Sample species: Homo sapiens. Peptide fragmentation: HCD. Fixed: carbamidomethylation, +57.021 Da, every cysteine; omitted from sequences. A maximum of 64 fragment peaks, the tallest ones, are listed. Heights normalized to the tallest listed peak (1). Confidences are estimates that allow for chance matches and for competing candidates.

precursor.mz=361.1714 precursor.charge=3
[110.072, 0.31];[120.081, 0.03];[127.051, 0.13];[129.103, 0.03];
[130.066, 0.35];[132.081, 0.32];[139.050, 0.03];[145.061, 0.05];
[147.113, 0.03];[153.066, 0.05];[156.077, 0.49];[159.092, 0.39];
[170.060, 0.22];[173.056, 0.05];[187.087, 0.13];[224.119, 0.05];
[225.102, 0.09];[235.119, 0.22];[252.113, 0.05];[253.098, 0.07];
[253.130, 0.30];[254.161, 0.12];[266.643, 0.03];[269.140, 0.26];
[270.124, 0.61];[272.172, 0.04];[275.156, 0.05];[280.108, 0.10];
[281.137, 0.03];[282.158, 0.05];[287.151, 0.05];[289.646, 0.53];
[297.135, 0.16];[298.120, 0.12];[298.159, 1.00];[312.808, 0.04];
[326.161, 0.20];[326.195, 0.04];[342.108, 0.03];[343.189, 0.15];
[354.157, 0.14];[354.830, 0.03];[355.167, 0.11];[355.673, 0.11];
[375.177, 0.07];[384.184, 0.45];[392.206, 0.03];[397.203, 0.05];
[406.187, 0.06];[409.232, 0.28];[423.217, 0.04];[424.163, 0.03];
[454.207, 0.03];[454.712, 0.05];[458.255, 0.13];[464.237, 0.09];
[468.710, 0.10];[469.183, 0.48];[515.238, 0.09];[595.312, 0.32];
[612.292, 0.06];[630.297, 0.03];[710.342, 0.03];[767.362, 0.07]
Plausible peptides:
* QWGDWRPH | 99%
Theoretical neutral mass: 1080.4890 Da
Error: +3.1 ppm
Matched intensity: 64%
Protein: Protein transport protein Sec16B (SEC16B, Q96JE7)
Residues: 521-528
Taxon: Homo sapiens
Precursor neutral mass: 1080.492 Da
Order taken from the database: Q1-W2
Fragment assignments:
[110.072, 0.31] <Imm-H>;[120.081, 0.03] <?>;[127.051, 0.13] <?>;[129.103, 0.03] <?>;
[130.066, 0.35] <?>;[132.081, 0.32] <?>;[139.050, 0.03] <?>;[145.061, 0.05] <internal GD-CO>;
[147.113, 0.03] <?>;[153.066, 0.05] <?>;[156.077, 0.49] <y1>;[159.092, 0.39] <Imm-W>;
[170.060, 0.22] <?>;[173.056, 0.05] <internal GD>;[187.087, 0.13] <?>;[224.119, 0.05] <?>;
[225.102, 0.09] <?>;[235.119, 0.22] <y2-H2O>;[252.113, 0.05] <?>;[253.098, 0.07] <?>;
[253.130, 0.30] <y2>;[254.161, 0.12] <internal RP>;[266.643, 0.03] <?>;[269.140, 0.26] <?>;
[270.124, 0.61] <?>;[272.172, 0.04] <?>;[275.156, 0.05] <?>;[280.108, 0.10] <?>;
[281.137, 0.03] <?>;[282.158, 0.05] <?>;[287.151, 0.05] <a2>;[289.646, 0.53] <y4-NH3(2+)>;
[297.135, 0.16] <b2-H2O>;[298.120, 0.12] <b2-NH3>;[298.159, 1.00] <y4(2+)>;[312.808, 0.04] <?>;
[326.161, 0.20] <?>;[326.195, 0.04] <?>;[342.108, 0.03] <?>;[343.189, 0.15] <internal WR>;
[354.157, 0.14] <b3-H2O>;[354.830, 0.03] <?>;[355.167, 0.11] <parent-H2O(3+)>;[355.673, 0.11] <y5(2+)>;
[375.177, 0.07] <y6-H2O(2+)>;[384.184, 0.45] <y6(2+)>;[392.206, 0.03] <y3-NH3>;[397.203, 0.05] <?>;
[406.187, 0.06] <b6-H2O(2+)>;[409.232, 0.28] <y3>;[423.217, 0.04] <?>;[424.163, 0.03] <?>;
[454.207, 0.03] <?>;[454.712, 0.05] <b7-H2O(2+)>;[458.255, 0.13] <?>;[464.237, 0.09] <?>;
[468.710, 0.10] <y7-NH3(2+)>;[469.183, 0.48] <b4-H2O>;[515.238, 0.09] <internal GDWR>;[595.312, 0.32] <y4>;
[612.292, 0.06] <?>;[630.297, 0.03] <?>;[710.342, 0.03] <y5>;[767.362, 0.07] <y6>